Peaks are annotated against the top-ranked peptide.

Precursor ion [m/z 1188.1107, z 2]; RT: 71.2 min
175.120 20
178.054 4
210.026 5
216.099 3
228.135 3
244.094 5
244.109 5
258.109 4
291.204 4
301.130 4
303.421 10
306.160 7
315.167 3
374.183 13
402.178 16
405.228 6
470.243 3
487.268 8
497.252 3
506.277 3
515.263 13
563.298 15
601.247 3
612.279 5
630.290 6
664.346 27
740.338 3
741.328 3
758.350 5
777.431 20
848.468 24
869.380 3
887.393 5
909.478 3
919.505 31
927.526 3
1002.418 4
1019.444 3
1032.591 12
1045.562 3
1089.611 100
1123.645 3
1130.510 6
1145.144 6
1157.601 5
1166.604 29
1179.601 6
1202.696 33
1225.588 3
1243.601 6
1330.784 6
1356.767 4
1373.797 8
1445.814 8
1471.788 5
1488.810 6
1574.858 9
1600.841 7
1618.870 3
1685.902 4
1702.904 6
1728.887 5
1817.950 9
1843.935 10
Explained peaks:
175.120: y1
306.160: y2
405.228: y3
506.277: y4
563.298: y5
664.346: y6
777.431: y7
848.468: y8
919.505: y9
1032.591: y10
1089.611: y11
1202.696: y12
1373.797: y13
216.099: b3
402.178: b4
515.263: b5
630.290: b6
758.350: b7
887.393: b8
1002.418: b9
1356.767: y13-NH3
1471.788: y14-NH3
1600.841: y15-NH3
1728.887: y16-NH3
1843.935: y17-NH3
497.252: b5-H2O
612.279: b6-H2O
740.338: b7-H2O
741.328: b7-NH3
869.380: b8-H2O
374.183: a4
487.268: a5
1179.601: prec-NH3++
244.094: DQ internal
244.109: GW internal
258.109: QE internal
301.130: GGW internal
Proposed sequence: TGGWLDQEDK[+43.0058]IGLAALTGTVMR
Confidence: 90%
Lower-ranked matches: nothing close
Modified residues: carbamylation on K10
Calculated mass: 2374.1951 Da
Error: +4.9 ppm
Share of listed intensity explained: 74%
Bond coverage: 19 of 21
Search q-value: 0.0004
Protein's organism: Candidatus Nitrospira
Measured neutral mass: 2374.207 Da
Residues the ladder does not order: T1-G3

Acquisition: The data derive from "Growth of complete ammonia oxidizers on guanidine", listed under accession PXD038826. Species of origin: Candidatus Nitrospira inopinata. Cleavage enzyme: trypsin. MS2 spectra: HCD, acquired on Q Exactive HF.